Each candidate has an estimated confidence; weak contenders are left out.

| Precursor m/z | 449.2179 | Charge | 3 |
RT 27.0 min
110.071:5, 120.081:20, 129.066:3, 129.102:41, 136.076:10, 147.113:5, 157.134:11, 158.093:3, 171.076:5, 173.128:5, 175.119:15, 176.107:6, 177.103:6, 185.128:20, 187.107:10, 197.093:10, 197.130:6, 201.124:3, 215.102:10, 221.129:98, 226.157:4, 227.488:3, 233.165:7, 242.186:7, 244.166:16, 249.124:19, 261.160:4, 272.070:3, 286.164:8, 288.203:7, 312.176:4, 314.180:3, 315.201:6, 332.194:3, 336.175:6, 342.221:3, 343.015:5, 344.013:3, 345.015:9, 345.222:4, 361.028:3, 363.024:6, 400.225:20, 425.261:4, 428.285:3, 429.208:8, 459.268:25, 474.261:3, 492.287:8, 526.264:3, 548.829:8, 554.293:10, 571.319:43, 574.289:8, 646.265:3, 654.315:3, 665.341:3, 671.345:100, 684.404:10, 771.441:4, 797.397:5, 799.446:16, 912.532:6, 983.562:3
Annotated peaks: 120.081 imm(F) | 175.119 y1 | 110.071 imm(H) | 797.397 y6 | 425.261 y3 | 312.176 y2 | 272.070 b2-NH3 | 158.093 y1-NH3 | 665.341 y5-NH3 | 646.265 b5-H2O
Likeliest peptide: QC(cam)IFDQELHR
Chance of being right: 0.90
Mods: carbamidomethylation on C2 | Formula: C57H88N18O18S | Mass error: +5.5 ppm | Matched intensity: 9% | Bond coverage: 4 of 9 | Taxon: Bos taurus | Stretches of unproven order: Q1-F4, D5-E7

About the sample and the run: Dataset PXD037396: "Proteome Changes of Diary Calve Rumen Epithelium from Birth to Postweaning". Material from Bos taurus was analysed. Experimental condition: strain: Holstein; material: rumen epithelium. Proteolytic enzyme: trypsin. MS/MS on Q Exactive HF, fragmentation by HCD.